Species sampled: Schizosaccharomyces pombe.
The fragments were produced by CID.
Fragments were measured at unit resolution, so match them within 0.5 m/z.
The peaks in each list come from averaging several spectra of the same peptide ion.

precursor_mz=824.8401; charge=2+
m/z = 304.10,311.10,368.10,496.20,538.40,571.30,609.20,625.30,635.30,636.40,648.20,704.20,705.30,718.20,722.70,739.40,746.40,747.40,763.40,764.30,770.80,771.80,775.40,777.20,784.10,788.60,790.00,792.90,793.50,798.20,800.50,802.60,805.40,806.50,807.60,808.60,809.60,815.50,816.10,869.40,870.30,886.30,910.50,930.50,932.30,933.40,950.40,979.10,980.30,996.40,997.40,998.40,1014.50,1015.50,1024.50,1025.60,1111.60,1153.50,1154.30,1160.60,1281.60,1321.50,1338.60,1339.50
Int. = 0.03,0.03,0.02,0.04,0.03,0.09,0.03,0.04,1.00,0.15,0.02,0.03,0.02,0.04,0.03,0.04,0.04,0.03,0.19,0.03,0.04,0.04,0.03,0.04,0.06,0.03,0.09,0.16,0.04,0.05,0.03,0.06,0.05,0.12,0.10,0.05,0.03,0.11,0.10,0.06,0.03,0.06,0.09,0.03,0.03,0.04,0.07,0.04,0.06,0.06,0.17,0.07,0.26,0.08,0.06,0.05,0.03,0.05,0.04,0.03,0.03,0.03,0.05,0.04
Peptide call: M[Oxidation]YGQENFQPSM[Oxidation]ER (0.99)
Formula: C68H101N19O25S2 | Bond coverage: 9 of 12 | Residues the ladder does not order: M1-Y2, S10-M11, E12-R13
Ion assignments: 635.30: y5, 1014.50: b8, 763.40: y6, 997.40: b8-NH3, 636.40: y5 M+1, 816.10: prec-H2O++, 910.50: y7, 1015.50: b8 M+1, 998.40: b8-NH3 M+1, 1024.50: y8, 869.40: b7-NH3, 996.40: b8-H2O, 886.30: b7, 1153.50: y9, 1338.60: y11, 1025.60: y8 M+1, 496.20: b4, 739.40: b6, 625.30: b5, 1339.50: y11 M+1, 746.40: y6-NH3, 1154.30: y9 M+1, 764.30: y6 M+1, 1321.50: y11-NH3, 311.10: b2, 538.40: y4, 1111.60: b9, 304.10: y2, 870.30: b7-NH3 M+1, 1281.60: y10, 368.10: b3